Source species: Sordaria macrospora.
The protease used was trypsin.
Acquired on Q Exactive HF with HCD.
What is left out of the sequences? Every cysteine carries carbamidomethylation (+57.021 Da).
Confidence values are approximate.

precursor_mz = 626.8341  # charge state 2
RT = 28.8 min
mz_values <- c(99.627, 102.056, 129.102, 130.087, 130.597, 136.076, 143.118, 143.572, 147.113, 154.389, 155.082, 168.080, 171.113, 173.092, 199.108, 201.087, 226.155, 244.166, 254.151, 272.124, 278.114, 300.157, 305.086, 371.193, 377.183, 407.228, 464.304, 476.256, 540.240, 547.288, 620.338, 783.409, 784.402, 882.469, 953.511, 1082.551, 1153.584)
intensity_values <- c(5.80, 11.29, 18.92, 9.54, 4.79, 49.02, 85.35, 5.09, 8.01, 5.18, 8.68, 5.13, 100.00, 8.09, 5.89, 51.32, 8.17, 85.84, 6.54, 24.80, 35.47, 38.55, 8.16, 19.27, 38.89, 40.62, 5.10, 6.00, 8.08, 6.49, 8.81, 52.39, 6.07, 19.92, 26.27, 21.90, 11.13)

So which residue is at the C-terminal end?
K (lysine).

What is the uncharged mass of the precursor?
1251.654 Da, the result of (m/z minus 1.00728) times 2.

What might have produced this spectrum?
VAEAVYNVYPK
Est. probability: 0.99

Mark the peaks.
immonium E (102.056), y1-18 (129.102), y1-17 (130.087), immonium Y (136.076), a2 (143.118), y1 (147.113), b2 (171.113), internal AE-28 (173.092), internal AE (201.087), y2-18 (226.155), y2 (244.166), internal AEA (272.124), internal YN (278.114), b3 (300.157), b4 (371.193), internal VYN (377.183), y3 (407.228), y5 (620.338), y6 (783.409), y7 (882.469), y8 (953.511), y9 (1082.551), y10 (1153.584)

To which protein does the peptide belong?
Mitochondrial phosphate carrier protein (SMACR_04143, A0A8S8ZS97), residues 206 to 216.

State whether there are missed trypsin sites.
Zero missed sites.

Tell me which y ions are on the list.
y1, y2, y3, y5, y6, y7, y8, y9 and y10.